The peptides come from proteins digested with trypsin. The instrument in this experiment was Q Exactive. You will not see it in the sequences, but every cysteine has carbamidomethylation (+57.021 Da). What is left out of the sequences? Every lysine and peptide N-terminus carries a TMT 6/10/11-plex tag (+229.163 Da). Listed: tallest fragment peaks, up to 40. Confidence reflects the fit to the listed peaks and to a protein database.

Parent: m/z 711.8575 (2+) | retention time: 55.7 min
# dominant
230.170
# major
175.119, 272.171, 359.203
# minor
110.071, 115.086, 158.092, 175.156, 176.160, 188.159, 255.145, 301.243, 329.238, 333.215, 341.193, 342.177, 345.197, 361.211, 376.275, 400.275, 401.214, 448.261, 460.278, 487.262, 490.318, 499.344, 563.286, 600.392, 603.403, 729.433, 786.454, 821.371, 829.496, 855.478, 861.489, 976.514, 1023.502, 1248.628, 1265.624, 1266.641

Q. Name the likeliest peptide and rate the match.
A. MVSTSATDEPR, 0.99

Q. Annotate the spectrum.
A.
  158.092 y1-NH3+
  175.119 y1+
  230.170 cleaved tag
  255.145 y2-NH3+
  272.171 y2+
  333.215 a1+
  361.211 b1+
  401.214 y3+
  460.278 b2+